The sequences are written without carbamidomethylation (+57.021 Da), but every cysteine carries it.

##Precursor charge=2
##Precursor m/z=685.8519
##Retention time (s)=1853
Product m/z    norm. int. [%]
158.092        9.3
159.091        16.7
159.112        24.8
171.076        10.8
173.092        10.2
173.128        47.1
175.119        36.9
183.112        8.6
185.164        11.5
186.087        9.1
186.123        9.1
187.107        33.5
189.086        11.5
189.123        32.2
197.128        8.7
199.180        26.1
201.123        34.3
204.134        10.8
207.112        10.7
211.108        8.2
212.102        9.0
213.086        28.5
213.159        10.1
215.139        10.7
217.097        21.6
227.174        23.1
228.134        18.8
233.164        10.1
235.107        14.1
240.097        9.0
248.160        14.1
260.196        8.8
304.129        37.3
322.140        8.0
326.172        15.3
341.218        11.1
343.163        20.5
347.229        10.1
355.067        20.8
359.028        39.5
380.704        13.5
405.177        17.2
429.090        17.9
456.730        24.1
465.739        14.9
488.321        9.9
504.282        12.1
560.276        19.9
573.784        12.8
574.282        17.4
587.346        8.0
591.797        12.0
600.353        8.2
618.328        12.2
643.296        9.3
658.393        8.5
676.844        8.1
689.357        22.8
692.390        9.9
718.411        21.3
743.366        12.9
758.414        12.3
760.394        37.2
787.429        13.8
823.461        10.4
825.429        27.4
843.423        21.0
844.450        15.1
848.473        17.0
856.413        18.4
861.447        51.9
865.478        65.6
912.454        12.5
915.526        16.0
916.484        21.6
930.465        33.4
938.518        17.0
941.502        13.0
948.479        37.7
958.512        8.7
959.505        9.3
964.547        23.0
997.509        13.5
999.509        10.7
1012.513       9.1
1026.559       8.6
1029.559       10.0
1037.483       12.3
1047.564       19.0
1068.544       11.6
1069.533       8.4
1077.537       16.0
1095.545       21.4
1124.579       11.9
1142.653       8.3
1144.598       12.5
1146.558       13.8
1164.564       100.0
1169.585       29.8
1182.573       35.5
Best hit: KFVENAATSFSVA, probable; else KVFENAATSFSVA, unlikely
Modifications: none | Theoretical neutral mass: 1369.6878 Da | Share of listed intensity explained: 29% | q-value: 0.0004 | Measured neutral mass: 1369.689 Da | Order not fixed by the main ion series: K1-E4, V12-A13
Ions assigned for the leading candidate:
189.123	y2
304.129	int. SFS-H2O
322.140	int. SFS
380.704	b7++
465.739	b9-H2O++
504.282	b4
591.797	b11++
618.328	b5
676.844	parent-H2O++
689.357	b6
743.366	b7-NH3
760.394	b7
843.423	b8-H2O
861.447	b8
930.465	b9-H2O
948.479	b9
1077.537	b10-H2O
1095.545	b10
1164.564	b11-H2O
1182.573	b11
Further peaks fit a co-eluting peptide: LNDLEEALQQAK, charge 2, m/z 686.36; its peaks: b2 228.134, b3 343.163, y6 658.393, y7 787.429, y9 1029.559

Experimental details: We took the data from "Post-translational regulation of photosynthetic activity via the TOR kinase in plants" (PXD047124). Sampled organism(s): Nicotiana benthamiana. The sample: material: leaf; treatment: biotin labelling; time: 2 h; extract: streptavidin enrichment of biotinylated proteins. Digest: trypsin. Instrument and fragmentation method: Q Exactive, HCD.